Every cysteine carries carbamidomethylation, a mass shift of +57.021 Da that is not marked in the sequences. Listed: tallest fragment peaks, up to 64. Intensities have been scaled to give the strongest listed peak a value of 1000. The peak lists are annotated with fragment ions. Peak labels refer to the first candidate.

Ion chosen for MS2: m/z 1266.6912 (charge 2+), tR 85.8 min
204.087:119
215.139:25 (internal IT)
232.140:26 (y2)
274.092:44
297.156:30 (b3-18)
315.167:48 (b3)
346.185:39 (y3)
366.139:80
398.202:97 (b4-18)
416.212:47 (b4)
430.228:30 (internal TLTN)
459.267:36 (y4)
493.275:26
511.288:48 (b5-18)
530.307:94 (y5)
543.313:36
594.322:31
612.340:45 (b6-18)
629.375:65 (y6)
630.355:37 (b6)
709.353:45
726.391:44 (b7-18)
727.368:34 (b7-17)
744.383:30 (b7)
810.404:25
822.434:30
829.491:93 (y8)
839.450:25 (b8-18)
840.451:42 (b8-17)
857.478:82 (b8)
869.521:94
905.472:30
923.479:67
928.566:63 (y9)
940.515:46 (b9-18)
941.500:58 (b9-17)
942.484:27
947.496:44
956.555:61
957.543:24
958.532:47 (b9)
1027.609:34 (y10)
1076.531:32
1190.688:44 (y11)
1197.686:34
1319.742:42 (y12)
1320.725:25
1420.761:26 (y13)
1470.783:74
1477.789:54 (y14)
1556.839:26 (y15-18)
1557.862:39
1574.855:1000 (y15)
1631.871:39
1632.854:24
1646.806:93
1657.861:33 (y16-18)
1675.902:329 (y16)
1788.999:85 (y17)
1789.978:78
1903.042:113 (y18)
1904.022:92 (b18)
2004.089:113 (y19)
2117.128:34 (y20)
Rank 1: NSITLTNLTPGTEYVVSIVALNGR (secure)
Mods: none
Formula: C111H186N30O37
Protein: Fibronectin (FN1, P02751)
Location: 1502-1525
Neutral mass: 2531.368 Da
Residues whose order the peaks leave open: N1-I3, S17-I18, G23-R24

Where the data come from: The specimen is from Homo sapiens. Sample details: material: depleted plasma; treatment: adalimumab; clinical group: axial spondyloarthritis, non-responder. The peptides come from proteins digested with trypsin. The instrument in this experiment was Q Exactive HF.